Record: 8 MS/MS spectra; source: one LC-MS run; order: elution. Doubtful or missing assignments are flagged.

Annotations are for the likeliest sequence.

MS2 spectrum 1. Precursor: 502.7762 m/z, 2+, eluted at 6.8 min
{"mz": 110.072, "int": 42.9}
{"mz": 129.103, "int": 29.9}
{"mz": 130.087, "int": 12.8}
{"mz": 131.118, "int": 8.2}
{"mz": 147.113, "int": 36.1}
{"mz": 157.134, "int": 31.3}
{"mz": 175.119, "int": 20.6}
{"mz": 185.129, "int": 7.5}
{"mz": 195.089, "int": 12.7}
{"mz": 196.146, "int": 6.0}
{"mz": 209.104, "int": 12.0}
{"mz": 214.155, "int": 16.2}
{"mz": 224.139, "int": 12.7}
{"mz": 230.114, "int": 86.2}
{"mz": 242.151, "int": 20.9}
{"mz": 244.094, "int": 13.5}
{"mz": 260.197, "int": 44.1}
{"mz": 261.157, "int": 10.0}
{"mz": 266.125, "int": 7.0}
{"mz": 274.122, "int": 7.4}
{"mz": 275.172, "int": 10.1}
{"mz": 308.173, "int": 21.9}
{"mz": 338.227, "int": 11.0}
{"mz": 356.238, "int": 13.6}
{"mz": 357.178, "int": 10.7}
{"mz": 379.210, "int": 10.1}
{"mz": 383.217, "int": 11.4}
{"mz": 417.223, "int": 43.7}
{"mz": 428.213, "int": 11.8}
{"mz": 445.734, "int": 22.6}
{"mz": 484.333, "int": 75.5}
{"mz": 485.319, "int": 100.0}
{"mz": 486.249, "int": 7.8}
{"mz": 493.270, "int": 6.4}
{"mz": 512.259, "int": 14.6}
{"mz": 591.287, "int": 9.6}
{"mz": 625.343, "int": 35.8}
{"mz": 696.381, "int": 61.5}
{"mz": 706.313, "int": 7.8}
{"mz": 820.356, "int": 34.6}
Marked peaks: y(1) (175.119) | y(3) (383.217) | y(4) (512.259) | y(5) (625.343) | y(6) (696.381) | y(7) 2+ (417.223) | y(8) 2+ (445.734) | b(3) (308.173) | b(4) (379.210) | parent-H2O 2+ (493.270) | int. GHA (266.125) | imm H (110.072)
First choice: IGHAIEHAR picked at isotope +1
P(correct): 99%
PTMs: none; Theoretical neutral mass: 1002.5359 Da; Share of listed intensity explained: 31%; Source protein: Collagen alpha-6(VI) chain isoform X1 (LOC100535278, A0AC58H351); Species: Danio rerio

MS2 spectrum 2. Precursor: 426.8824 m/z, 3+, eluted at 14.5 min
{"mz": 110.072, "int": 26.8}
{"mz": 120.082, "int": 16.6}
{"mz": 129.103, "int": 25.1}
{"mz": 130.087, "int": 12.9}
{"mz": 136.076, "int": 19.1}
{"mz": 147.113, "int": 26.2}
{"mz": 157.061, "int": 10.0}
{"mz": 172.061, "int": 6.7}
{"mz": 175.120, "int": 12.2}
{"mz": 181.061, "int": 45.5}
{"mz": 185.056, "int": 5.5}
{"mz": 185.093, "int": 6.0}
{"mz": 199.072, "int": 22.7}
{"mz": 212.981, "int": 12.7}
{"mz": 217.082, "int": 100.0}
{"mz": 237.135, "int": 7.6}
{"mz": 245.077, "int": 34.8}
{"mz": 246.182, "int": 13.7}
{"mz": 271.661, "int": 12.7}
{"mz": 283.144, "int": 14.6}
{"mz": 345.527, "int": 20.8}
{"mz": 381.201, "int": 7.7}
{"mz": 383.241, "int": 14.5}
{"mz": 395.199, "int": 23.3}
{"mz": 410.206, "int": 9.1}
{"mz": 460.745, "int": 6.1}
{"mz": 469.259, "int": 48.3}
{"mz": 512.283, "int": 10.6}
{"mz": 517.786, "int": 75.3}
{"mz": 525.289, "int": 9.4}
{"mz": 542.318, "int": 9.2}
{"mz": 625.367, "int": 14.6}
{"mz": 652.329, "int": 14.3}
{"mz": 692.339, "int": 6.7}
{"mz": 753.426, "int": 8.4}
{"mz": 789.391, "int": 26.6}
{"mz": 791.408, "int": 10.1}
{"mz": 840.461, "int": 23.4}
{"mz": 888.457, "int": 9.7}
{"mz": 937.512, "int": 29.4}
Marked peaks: y(1) (147.113) | y(2) (246.182) | y(3) (383.241) | y(4) (512.283) | y(5) (625.367) | y(6) (753.426) | y(7) (840.461) | y(8) (937.512) | y(8) 2+ (469.259) | y(9) 2+ (517.786) | y(9) 3+ (345.527) | b(2) (245.077) | y(1)-H2O (129.103) | y(1)-NH3 (130.087) | y(8)-NH3 2+ (460.745) | a(2) (217.082) | int. PS (185.093) | int. HV (237.135) | int. PPSQ (410.206) | int. PPSQLE (652.329) | int. PSQLEH (692.339) | imm H (110.072)
First choice: DEPPSQLEHVK
P(correct): 99%
PTMs: none; Theoretical neutral mass: 1277.6252 Da; Share of listed intensity explained: 66%; Source protein: Apolipoprotein A-Ib (apoa1b, A0A0R4IKF0); Species: Danio rerio

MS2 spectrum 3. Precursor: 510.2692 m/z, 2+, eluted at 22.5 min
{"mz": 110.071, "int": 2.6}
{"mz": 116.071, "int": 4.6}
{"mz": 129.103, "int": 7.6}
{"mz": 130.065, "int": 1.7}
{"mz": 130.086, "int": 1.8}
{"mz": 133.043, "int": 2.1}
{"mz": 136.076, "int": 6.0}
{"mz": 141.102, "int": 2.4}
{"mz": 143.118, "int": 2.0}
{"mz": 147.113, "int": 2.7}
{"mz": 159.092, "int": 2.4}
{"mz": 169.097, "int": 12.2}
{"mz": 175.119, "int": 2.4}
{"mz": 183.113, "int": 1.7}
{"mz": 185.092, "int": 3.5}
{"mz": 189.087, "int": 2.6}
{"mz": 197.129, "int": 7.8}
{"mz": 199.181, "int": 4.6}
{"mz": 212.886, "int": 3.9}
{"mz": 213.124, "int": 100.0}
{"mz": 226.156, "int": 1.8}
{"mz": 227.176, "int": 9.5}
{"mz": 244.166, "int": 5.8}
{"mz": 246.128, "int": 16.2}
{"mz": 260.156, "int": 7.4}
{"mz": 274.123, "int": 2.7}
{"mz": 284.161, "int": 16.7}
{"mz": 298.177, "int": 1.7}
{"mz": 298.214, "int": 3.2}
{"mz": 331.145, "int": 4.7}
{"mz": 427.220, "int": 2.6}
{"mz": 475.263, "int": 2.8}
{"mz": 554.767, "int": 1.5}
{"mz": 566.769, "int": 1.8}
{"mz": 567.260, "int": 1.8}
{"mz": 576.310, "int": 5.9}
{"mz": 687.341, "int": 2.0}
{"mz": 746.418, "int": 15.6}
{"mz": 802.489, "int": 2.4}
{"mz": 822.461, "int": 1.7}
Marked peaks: y(1) (175.119) | y(5) (475.263) | y(6) (576.310) | y(8) (746.418) | b(2) (274.123) | b(3) (331.145) | a(1) (133.043) | a(2) (246.128)
First choice: C(+57.02)IGITSGVGR
P(correct): 99%
PTMs: carbamidomethylation on C1; Theoretical neutral mass: 1018.5230 Da; Share of listed intensity explained: 19%; Source protein: Monocarboxylate transporter 10 (slc16a10, A1L1W9); Species: Danio rerio

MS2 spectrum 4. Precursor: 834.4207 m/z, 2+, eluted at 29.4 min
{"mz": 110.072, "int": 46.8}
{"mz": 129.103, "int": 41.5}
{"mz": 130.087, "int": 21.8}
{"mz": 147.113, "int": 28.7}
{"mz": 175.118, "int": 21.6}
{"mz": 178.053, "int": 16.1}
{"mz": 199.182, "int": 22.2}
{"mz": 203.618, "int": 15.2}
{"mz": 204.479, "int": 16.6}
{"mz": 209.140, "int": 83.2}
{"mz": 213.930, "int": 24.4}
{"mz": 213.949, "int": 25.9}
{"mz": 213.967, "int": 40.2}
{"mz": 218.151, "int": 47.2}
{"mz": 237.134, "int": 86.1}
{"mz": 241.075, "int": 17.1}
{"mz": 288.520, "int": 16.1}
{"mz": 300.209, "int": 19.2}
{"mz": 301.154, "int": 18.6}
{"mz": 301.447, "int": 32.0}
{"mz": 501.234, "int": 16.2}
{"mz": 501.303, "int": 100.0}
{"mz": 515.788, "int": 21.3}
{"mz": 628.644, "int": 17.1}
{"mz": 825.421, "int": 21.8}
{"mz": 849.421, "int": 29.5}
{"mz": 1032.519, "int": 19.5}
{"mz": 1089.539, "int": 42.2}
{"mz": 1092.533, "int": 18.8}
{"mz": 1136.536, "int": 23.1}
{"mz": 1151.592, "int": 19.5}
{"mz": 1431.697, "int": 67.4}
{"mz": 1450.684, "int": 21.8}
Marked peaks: y(1) (147.113) | y(2) (218.151) | y(11) (1032.519) | y(12) (1089.539) | y(15) (1431.697) | b(2) (237.134) | b(8) (849.421) | b(11) (1136.536) | b(15) (1450.684) | y(1)-H2O (129.103) | y(1)-NH3 (130.087) | a(2) (209.140) | parent-H2O 2+ (825.421) | imm H (110.072)
First choice: HVGD(+57.02)LGNVTADASGVAK
P(correct): 40%

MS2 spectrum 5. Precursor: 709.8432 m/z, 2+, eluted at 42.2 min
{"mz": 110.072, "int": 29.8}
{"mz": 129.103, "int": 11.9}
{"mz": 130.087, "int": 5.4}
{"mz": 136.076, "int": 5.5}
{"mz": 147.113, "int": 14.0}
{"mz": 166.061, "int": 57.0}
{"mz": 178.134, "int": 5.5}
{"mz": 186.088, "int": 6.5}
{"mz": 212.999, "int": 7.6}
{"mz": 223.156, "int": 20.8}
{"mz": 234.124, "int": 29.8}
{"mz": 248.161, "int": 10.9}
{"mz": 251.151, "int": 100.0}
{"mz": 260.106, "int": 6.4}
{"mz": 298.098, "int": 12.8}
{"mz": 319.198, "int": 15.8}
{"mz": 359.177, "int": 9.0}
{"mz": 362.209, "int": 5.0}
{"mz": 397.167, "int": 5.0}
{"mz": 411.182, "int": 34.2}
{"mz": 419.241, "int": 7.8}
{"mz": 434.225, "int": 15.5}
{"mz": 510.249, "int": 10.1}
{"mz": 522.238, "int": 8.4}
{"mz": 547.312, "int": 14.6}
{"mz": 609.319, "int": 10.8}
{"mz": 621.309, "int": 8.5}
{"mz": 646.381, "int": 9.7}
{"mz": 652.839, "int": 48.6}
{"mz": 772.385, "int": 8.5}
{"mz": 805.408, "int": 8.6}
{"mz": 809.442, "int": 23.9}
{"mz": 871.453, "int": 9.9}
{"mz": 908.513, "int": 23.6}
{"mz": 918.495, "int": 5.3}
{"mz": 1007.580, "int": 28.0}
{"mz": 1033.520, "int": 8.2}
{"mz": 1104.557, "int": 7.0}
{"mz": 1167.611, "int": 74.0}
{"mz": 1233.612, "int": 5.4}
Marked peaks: y(7) (805.408) | y(8) (918.495) | y(9) (1033.520) | y(10) (1104.557) | b(2) (186.088)
First choice: GQEADIETLTGER
P(correct): 85%
PTMs: none; Theoretical neutral mass: 1417.6685 Da; Share of listed intensity explained: 5%; Source protein: Fatty acid binding protein 1-B.1 (fabp1b.1, Q4VBT1); Species: Danio rerio

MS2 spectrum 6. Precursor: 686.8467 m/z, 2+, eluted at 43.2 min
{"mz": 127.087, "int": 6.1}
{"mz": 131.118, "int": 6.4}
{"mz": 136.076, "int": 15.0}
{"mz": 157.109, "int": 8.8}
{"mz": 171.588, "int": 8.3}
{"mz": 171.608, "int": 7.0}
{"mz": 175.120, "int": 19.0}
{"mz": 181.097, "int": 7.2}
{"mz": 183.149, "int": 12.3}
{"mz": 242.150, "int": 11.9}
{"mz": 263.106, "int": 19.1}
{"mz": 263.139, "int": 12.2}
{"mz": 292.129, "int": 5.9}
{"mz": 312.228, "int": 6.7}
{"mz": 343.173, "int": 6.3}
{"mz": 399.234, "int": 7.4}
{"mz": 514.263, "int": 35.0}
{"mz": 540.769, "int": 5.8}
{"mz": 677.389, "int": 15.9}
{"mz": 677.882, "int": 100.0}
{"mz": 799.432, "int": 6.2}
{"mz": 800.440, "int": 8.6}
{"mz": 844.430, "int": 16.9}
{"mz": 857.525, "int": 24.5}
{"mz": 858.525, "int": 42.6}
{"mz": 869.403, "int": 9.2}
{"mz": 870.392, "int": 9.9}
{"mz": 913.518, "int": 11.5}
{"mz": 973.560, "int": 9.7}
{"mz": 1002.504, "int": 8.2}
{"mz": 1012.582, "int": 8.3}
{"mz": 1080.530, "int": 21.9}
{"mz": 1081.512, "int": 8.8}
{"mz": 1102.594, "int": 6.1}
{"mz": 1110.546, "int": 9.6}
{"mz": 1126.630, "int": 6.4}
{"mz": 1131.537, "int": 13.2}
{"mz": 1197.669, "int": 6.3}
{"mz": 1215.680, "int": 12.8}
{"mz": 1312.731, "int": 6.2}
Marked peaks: y(2) (263.139) | y(7) (844.430) | y(9) (1002.504) | y(10) (1131.537) | b(2) (242.150) | b(10) (1110.546)
First choice: LQESAPNRVDPF
P(correct): 65%

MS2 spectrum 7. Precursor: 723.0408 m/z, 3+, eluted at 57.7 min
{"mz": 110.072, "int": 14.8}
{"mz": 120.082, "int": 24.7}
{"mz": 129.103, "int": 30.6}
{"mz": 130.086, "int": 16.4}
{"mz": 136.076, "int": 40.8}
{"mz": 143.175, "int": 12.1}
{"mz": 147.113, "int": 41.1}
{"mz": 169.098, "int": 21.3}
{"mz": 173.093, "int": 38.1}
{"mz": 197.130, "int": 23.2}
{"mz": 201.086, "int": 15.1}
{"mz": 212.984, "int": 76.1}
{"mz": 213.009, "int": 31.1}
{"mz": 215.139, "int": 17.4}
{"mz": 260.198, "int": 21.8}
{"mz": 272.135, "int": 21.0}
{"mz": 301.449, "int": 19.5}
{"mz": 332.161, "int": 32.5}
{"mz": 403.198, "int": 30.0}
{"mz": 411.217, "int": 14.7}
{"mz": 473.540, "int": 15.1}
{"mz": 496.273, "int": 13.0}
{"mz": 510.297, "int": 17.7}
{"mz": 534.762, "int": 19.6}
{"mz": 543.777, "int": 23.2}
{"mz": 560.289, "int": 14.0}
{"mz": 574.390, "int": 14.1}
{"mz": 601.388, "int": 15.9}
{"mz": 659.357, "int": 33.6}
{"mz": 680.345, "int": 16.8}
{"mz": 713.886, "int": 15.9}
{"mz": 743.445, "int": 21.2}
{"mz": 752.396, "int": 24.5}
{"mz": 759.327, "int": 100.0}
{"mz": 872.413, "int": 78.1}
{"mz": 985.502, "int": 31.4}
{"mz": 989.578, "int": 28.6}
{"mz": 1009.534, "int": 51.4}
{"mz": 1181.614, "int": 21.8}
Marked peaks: y(1) (147.113) | y(4) (510.297) | y(6) (752.396) | y(9) (1009.534) | y(11) (1181.614) | b(2) (272.135) | b(7) (759.327) | b(8) (872.413) | b(9) (985.502) | b(10) 2+ (543.777) | y(1)-H2O (129.103) | y(1)-NH3 (130.086) | y(9)-H2O 2+ (496.273) | int. TA (173.093) | int. IT-H2O (197.130) | int. IT (215.139) | imm Y (136.076)
First choice: RDGIDSDIITAGTVNQVTYK picked at isotope +1
P(correct): 99%
PTMs: none; Theoretical neutral mass: 2165.0964 Da; Share of listed intensity explained: 54%; Source protein: protein-tyrosine-phosphatase (ptprh, A0A8M6YYB8); Species: Danio rerio

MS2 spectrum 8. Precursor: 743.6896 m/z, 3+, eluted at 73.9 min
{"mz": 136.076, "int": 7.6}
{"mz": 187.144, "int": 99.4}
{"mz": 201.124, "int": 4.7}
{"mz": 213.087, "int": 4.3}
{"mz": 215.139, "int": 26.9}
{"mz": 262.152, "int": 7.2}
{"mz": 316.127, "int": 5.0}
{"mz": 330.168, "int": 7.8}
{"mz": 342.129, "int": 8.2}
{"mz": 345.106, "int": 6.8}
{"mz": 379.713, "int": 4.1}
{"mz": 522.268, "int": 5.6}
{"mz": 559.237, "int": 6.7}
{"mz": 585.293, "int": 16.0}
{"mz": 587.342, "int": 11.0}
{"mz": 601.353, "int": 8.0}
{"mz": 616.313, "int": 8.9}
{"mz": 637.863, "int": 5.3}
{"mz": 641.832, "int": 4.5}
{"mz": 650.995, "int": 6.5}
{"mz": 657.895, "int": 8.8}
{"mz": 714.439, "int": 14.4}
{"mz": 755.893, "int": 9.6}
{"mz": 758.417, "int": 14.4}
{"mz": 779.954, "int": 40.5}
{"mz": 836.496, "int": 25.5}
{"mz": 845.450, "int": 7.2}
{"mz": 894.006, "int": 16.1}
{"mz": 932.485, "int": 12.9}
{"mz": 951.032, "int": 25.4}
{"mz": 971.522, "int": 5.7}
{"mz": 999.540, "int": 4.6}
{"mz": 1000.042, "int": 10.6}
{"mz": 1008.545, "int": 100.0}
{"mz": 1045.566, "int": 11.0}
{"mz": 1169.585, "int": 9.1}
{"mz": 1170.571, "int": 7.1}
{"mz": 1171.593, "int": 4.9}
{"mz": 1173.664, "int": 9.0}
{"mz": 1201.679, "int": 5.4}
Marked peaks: y(4) (522.268) | y(10) (1169.585) | y(10) 2+ (585.293) | y(11) 2+ (641.832) | y(13) 2+ (755.893) | y(17) 3+ (650.995) | imm Y (136.076)
First choice: YDPDEVLDLPGMSFKPSYR
P(correct): 60%

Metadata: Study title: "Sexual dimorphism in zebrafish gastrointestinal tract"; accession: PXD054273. The sample was obtained from Danio rerio. Sample conditions: material: gastrointestinal tract. Protein digestion was performed with trypsin. Instrument and fragmentation method: Q Exactive HF, HCD.